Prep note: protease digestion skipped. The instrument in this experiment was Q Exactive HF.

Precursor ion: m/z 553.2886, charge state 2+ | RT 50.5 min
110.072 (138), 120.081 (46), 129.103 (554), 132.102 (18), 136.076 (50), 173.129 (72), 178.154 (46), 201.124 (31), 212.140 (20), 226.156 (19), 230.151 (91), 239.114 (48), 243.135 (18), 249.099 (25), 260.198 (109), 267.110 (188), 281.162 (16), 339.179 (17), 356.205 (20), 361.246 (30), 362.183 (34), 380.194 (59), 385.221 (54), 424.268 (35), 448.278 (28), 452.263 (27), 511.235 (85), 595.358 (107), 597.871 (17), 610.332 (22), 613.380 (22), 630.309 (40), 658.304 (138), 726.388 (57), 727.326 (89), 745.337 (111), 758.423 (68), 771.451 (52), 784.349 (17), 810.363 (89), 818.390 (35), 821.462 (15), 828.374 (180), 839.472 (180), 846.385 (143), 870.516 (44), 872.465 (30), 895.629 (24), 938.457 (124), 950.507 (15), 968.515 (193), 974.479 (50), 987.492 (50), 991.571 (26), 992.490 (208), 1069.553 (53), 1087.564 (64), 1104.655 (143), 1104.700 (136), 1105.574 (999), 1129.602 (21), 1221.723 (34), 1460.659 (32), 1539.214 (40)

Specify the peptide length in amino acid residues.
Residue count: 9.

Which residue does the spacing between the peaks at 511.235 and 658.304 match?
Peak-to-peak difference 147.069; matches phenylalanine (F), residue mass 147.068.

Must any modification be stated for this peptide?
No, none.

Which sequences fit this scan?
HELMFSTKI 99%

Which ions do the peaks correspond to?
110.07 (imm H), 120.08 (imm F), 132.10 (y1), 239.11 (a2), 249.10 (b2-H2O), 260.20 (y2), 267.11 (b2), 361.25 (y3), 362.18 (b3-H2O), 380.19 (b3), 448.28 (y4), 511.24 (b4), 630.31 (a5), 658.30 (b5), 726.39 (y6), 727.33 (b6-H2O), 745.34 (b6), 818.39 (a7), 821.46 (y7-H2O), 828.37 (b7-H2O), 839.47 (y7), 846.39 (b7), 950.51 (y8-H2O), 968.52 (y8), 974.48 (b8), 1105.57 (prec)

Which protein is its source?
Ubiquitin carboxyl-terminal hydrolase 33 (USP33, Q8TEY7), residues 621 to 629.

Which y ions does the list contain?
y1, y2, y3, y4, y6, y7 and y8.

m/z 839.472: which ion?
m/z 839.472 corresponds to y7, i.e. the last 7 residues (LMFSTKI), charge 1+.

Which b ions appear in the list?
b2, b3, b4, b5, b6, b7 and b8.